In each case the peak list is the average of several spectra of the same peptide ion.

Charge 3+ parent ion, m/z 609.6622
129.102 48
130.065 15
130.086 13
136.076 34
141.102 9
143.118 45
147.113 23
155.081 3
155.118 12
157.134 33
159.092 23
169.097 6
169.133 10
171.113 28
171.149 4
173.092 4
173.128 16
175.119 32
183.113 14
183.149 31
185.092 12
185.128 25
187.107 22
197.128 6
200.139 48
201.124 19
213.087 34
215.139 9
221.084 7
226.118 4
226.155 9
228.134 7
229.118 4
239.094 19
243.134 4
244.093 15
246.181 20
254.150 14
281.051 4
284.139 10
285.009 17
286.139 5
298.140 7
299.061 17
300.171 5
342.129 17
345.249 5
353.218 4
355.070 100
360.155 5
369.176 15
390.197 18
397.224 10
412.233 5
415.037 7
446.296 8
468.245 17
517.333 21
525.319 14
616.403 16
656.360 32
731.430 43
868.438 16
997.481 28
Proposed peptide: KPWIMPDEVDVATVVK [99%]
Modifications: none
Molecular formula: C84H135N19O24S
Theoretical neutral mass: 1825.9648 Da
Intensity explained: 34%
Protein's organism: Escherichia coli
Residues the ladder does not order: K1-P2, P6-D7
Peak assignments:
y1-H2O: 129.102
y1-NH3: 130.086
y1: 147.113
imm(W): 159.092
y3++: 173.128
y4-NH3++: 215.139
b2: 226.155
y2: 246.181
int DVA: 286.139
int PDE: 342.129
y3: 345.249
int PWI: 397.224
b3: 412.233
y4: 446.296
y5: 517.333
b4: 525.319
y6: 616.403
b5: 656.360
y7: 731.430
b7: 868.438
b8: 997.481

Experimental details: Sample species: Escherichia coli. Note that fragmentation was by HCD.